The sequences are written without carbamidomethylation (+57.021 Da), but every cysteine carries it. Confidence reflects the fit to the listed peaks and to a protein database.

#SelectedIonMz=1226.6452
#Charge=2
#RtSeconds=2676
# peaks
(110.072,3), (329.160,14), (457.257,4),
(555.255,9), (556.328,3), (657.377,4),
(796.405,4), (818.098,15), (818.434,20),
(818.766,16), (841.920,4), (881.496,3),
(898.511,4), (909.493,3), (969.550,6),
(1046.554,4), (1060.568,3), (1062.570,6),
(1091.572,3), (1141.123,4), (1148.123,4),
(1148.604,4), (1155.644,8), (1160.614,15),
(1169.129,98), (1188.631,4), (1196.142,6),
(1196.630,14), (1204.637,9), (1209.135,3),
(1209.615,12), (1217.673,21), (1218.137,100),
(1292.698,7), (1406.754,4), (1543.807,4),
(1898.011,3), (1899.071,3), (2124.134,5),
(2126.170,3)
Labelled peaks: y5 457.257, y6 556.328, y7 657.377, y9 898.511, y10 969.550, y11 1155.644, y12 1292.698, y13 1406.754, y14 1543.807, y17 1898.011, y19 2124.134, y19++ 1062.570, y21++ 1169.129, b3 329.160, b5 555.255, b7 796.405, b8 909.493, b9 1046.554, b14++ 841.920, y9-NH3 881.496, y21-NH3++ 1160.614, precursor-NH3++ 1218.137, imm H 110.072
Interpretation: DGRPEIQLHNHWAQLTVGAGPR
Chance of being right: 0.99
Other candidates: none close
Intensity explained: 69%
Bond coverage: 14 of 21
Protein match: Sex hormone-binding globulin (SHBG, P04278)
Measured neutral mass: 2451.276 Da

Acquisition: The analysed material came from Homo sapiens. Cleaved with trypsin. Fragmented by HCD.